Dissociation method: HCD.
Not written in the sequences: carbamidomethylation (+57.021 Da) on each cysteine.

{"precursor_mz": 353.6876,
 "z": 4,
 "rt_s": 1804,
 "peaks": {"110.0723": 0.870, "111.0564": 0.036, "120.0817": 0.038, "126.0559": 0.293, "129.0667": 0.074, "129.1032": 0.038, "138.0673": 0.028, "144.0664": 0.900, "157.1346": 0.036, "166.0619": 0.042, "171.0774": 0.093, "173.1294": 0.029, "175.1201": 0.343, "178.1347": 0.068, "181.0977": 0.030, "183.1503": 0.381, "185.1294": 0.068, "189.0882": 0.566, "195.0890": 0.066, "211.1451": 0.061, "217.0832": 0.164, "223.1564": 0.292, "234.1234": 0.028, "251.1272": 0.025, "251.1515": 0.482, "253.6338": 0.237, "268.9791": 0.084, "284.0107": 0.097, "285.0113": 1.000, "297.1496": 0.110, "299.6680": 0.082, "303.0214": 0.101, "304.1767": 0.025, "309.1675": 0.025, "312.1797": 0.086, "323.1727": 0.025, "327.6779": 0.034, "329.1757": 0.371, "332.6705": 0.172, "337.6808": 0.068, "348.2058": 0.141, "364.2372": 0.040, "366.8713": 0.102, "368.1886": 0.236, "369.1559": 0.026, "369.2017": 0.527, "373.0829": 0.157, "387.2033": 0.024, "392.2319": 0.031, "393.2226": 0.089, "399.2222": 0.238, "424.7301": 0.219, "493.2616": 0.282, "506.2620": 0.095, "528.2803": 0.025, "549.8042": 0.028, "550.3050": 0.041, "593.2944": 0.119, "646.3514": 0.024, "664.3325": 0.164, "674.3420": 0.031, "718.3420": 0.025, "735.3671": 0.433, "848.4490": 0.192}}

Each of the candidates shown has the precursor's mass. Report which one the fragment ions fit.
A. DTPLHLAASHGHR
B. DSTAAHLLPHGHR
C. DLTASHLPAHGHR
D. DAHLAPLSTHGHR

Best fit: A
Matched ions (b and y): 19 for A, 5 for B, 7 for C and 5 for D.

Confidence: 99%
Ions assigned: 175.12 -> y1 | 312.18 -> y2 | 369.20 -> y3 | 506.26 -> y4 | 253.63 -> y4++ | 593.29 -> y5 | 297.15 -> y5++ | 664.33 -> y6 | 332.67 -> y6++ | 735.37 -> y7 | 368.19 -> y7++ | 848.45 -> y8 | 424.73 -> y8++ | 493.26 -> y9++ | 329.18 -> y9+++ | 549.80 -> y10++ | 366.87 -> y10+++ | 399.22 -> y11+++ | 299.67 -> y11++++ | 217.08 -> b2 | 718.34 -> y7-NH3 | 189.09 -> a2 | 157.13 -> int(LA-CO) | 183.15 -> int(PL-CO) | 185.13 -> int(LA) | 195.09 -> int(HG) | 211.15 -> int(PL) | 223.16 -> int(LH-CO) | 251.15 -> int(LH) | 348.21 -> int(PLH) | 364.24 -> int(LHL) | 110.07 -> H immonium